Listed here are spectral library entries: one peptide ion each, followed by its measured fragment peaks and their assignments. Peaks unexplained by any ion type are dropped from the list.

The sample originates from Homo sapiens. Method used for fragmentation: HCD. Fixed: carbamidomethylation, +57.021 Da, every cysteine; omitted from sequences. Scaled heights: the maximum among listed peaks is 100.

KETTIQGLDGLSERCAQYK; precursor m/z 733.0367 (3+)
(101.071 6)[imm(Q)]  (101.108 6)[a(1)]  (129.102 100)[y(1)-H2O]  (130.086 14)[y(1)-NH3]  (136.076 18)[imm(Y)]
(147.113 22)[y(1)]  (185.092 5)[int. TT-H2O]  (203.102 5)[int. TT]  (240.134 31)[b(2)-H2O]  (241.117 6)[b(2)-NH3]
(242.150 5)[int. IQ]  (258.145 15)[b(2)]  (299.173 3)[int. IQG]  (310.176 26)[y(2)]  (314.135 7)[int. ETT-H2O]
(332.145 5)[int. ETT]  (359.192 9)[b(3)]  (414.197 5)[int. QGLD]  (460.241 7)[b(4)]  (545.328 5)[a(5)]
(555.311 4)[b(5)-H2O]  (573.326 10)[b(5)]  (606.297 28)[y(10)²⁺]  (663.807 6)[y(11)²⁺]  (701.379 7)[b(6)]
(720.351 6)[y(12)²⁺]  (727.033 16)[parent-H2O³⁺]  (727.362 33)[parent-NH3³⁺]  (748.860 27)[y(13)²⁺]  (803.882 7)[y(14)-H2O²⁺]
(804.380 21)[y(14)-NH3²⁺]  (812.890 37)[y(14)²⁺]  (869.430 21)[y(15)²⁺]  (880.429 6)[b(16)²⁺]  (919.960 14)[y(16)²⁺]
(920.460 18)[y(16)²⁺ iso1]  (935.965 4)[b(17)-NH3²⁺]  (944.471 11)[b(17)²⁺]  (944.965 20)[b(17)²⁺ iso1]  (961.468 5)[y(17)-H2O²⁺]
(961.971 7)[y(17)-NH3²⁺]  (970.481 48)[y(17)²⁺]  (970.981 65)[y(17)²⁺ iso1]  (986.508 8)[b(9)]  (1024.458 5)[y(8)-NH3]
(1025.988 11)[b(18)²⁺]  (1035.003 36)[y(18)²⁺]  (1041.473 11)[y(8)]  (1211.587 15)[y(10)]  (1326.609 7)[y(11)]
(1496.700 8)[y(13)]
Match confidence: secure, 99%

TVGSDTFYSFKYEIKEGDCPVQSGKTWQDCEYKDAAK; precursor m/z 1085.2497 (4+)
(120.081 3)[imm(F)]  (129.102 18)[y(1)-H2O]  (130.086 2)[y(1)-NH3]  (147.112 4)[y(1)]  (173.128 100)[a(2)]
(201.123 28)[b(2)]  (218.149 3)[y(2)]  (258.144 5)[b(3)]  (289.186 8)[y(3)]  (361.135 2)[int. GSDT]
(404.214 5)[y(4)]  (460.202 3)[b(5)]  (532.307 2)[y(5)]  (690.312 2)[b(7)-H2O]  (695.370 3)[y(6)]
(757.834 2)[y(12)²⁺]  (900.742 2)[y(23)³⁺]  (948.453 3)[b(16)²⁺]  (949.440 2)[y(16)-NH3²⁺]  (984.445 7)[y(8)]
(1034.478 4)[b(18)²⁺]  (1047.483 2)[y(18)-NH3²⁺]  (1055.998 7)[y(18)²⁺]  (1080.992 5)[parent-NH3⁴⁺]  (1081.246 6)[parent-NH3⁴⁺ iso1]
(1099.475 3)[y(9)]  (1127.512 3)[y(28)³⁺]  (1136.010 9)[y(19)²⁺]  (1156.546 4)[y(29)³⁺]  (1210.896 4)[y(30)³⁺]
(1222.043 6)[y(21)²⁺]  (1227.534 2)[y(10)]  (1259.917 4)[y(31)³⁺]  (1278.065 2)[y(22)-NH3²⁺]  (1286.560 6)[y(22)²⁺]
(1293.595 3)[y(32)³⁺]  (1374.286 11)[b(35)³⁺]  (1379.955 17)[y(35)³⁺]  (1413.634 4)[y(11)]  (1514.646 3)[y(12)]
Match confidence: secure, 99%

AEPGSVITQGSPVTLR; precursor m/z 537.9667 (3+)
(155.084 24)[int. PG]  (169.136 9)[int. PV-CO]  (173.094 47)[a(2)]  (173.131 15)[int. VT-CO]  (175.121 15)[y(1)]
(186.091 3)[int. QG]  (197.131 6)[int. PV]  (201.090 29)[b(2)]  (201.126 7)[int. VT]  (212.106 6)[int. TQ-H2O]
(215.142 6)[int. IT]  (224.106 11)[int. PGS-H2O]  (230.116 10)[int. TQ]  (242.117 18)[int. PGS]  (293.193 17)[y(5)²⁺]
(298.181 3)[int. PVT]  (341.186 35)[int. PGSV]  (389.256 16)[y(3)]  (454.272 24)[int. PGSVI]  (488.326 12)[y(4)]
(541.267 7)[b(6)]  (555.321 9)[int. PGSVIT]  (585.379 100)[y(5)]  (672.412 20)[y(6)]  (706.408 6)[y(14)²⁺]
(711.422 3)[y(7)-H2O]  (729.435 64)[y(7)]  (840.474 7)[y(8)-NH3]  (857.492 19)[y(8)]  (958.543 28)[y(9)]
(1071.626 10)[y(10)]
Match confidence: secure, 99%

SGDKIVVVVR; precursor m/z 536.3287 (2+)
(145.060 3)[b(2)]  (175.119 13)[y(1)]  (199.144 2)[int. VV]  (244.129 12)[int. DK]  (257.160 4)[y(2)-NH3]
(260.087 6)[b(3)]  (274.187 3)[y(2)]  (301.150 2)[int. GDK]  (356.228 2)[y(3)-NH3]  (357.211 2)[int. DKI]
(370.173 6)[b(4)-H2O]  (373.256 9)[y(3)]  (388.182 15)[b(4)]  (398.275 1)[y(7)-NH3²⁺]  (406.789 11)[y(7)²⁺]
(414.232 1)[int. GDKI]  (464.301 2)[y(8)²⁺]  (472.324 27)[y(4)]  (483.255 12)[b(5)-H2O]  (492.812 5)[y(9)²⁺]
(501.266 27)[b(5)]  (527.323 6)[parent-H2O²⁺]  (571.392 100)[y(5)]  (600.335 8)[b(6)]  (681.388 2)[b(7)-H2O]
(684.475 71)[y(6)]  (699.403 5)[b(7)]  (798.471 3)[b(8)]  (812.573 5)[y(7)]  (927.597 2)[y(8)]
Match confidence: secure, 99%